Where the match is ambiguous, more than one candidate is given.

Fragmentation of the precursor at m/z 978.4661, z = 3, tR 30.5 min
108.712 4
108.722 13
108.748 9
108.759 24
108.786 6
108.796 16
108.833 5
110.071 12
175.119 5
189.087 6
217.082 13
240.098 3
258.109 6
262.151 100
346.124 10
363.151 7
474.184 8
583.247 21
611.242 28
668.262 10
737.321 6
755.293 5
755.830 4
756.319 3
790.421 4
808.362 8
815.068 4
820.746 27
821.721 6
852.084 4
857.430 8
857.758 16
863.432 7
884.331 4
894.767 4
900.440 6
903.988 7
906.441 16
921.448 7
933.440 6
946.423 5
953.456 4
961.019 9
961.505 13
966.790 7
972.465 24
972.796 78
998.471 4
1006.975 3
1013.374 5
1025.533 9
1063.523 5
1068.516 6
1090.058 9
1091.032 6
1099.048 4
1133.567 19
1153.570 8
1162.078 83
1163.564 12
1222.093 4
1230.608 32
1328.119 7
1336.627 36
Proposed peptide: SEEQHGSEENGGIRINKFLASCGIDSR (prob. 99%)
Modified residues: none
Formula: C120H193N39O45S
Mass error: +1.1 ppm
Backbone bonds with an ion: 17 of 26
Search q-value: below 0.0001
Source protein: Pseudouridine synthase (Amuc_0242, B2UMD6)
Position in protein: 2-28
Stretches of unproven order: S1-E2, G11-I13, I15-K17, S21-D25
Annotated peaks:
- y1, 175.119
- y2, 262.151
- y7, 737.321
- y8, 808.362
- y9, 921.448
- y10, 1068.516
- y14(2+), 790.421
- y17(2+), 903.988
- y19(2+), 1025.533
- y20(2+), 1090.058
- y21(2+), 1133.567
- y22(2+), 1162.078
- y23(2+), 1230.608
- y24(3+), 863.432
- y25(3+), 906.441
- b2, 217.082
- b3, 346.124
- b4, 474.184
- b5, 611.242
- b6, 668.262
- b7, 755.293
- b8, 884.331
- b9, 1013.374
- b14(2+), 755.830
- b17(2+), 933.440
- b18(2+), 1006.975
- b19(2+), 1063.523
- b25(2+), 1336.627
- y22-NH3(2+), 1153.570
- y23-NH3(2+), 1222.093
- b18-NH3(2+), 998.471
- b25-NH3(2+), 1328.119
- a2, 189.087
- a5, 583.247
- p-H2O(3+), 972.465
- p-NH3(3+), 972.796
- int. EQ-H2O, 240.098
- int. EQ, 258.109
- immonium H, 110.071

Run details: The sample material stems from Akkermansia muciniphila ATCC BAA-835. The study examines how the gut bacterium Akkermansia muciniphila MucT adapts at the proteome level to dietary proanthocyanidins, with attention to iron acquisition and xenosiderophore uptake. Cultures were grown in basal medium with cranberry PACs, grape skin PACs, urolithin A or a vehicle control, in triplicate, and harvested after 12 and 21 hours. Enzyme used for proteolysis: trypsin. Tandem mass spectra were obtained on Orbitrap Exploris 480 by means of HCD fragmentation.